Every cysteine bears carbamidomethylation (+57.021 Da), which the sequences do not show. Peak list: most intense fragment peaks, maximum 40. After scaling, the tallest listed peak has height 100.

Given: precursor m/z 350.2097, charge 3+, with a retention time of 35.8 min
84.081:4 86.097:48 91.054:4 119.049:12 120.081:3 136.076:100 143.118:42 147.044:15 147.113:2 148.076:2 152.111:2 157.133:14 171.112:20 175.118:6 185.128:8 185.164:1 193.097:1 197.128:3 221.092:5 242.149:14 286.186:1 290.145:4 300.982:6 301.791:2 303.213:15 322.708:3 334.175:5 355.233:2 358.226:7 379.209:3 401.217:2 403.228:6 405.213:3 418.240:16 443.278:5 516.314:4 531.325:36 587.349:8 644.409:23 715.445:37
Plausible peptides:
1. YGIALLDRK, very high
Elemental formula: C48H81N13O13 | Calculated mass: 1047.6077 Da | Error: -0.4 ppm | Backbone bonds with an ion: 8 of 8 | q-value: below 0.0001 | Taxon: Sordaria macrospora | Residues whose order the peaks leave open: none
Peak labels: {"147.113": "y1 +K", "303.213": "y2 +R", "152.111": "y2++", "418.240": "y3 +D", "531.325": "y4 +L", "644.409": "y5 +L", "322.708": "y5++", "715.445": "y6 +A", "358.226": "y6++", "443.278": "y8++ +GI", "221.092": "b2 +YG", "334.175": "b3 +I", "405.213": "b4 +A", "286.186": "y2-NH3", "401.217": "y3-NH3", "193.097": "a2", "143.118": "internal-GI-CO", "157.133": "internal-IA-CO", "171.112": "internal-GI", "185.128": "internal-IA", "242.149": "internal-GIA", "355.233": "internal-GIAL", "84.081": "immonium K-NH3", "86.097": "immonium L/I", "136.076": "immonium Y"}

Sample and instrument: Species sampled: Sordaria macrospora. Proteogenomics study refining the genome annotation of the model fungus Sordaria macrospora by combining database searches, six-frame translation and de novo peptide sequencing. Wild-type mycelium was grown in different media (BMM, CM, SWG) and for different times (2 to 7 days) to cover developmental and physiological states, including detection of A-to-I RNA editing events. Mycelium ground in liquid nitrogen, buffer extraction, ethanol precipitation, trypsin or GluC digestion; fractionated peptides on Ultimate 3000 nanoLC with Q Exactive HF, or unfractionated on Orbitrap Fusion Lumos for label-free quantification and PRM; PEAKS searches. Recorded for this sample: strain: R19027 (wild type); genotype: wild type; genome: PRJNA391581; material: mycelium; time: 7 days; medium: BMM liquid medium; method: trypsin digestion, pH 8. Digestion protease: trypsin.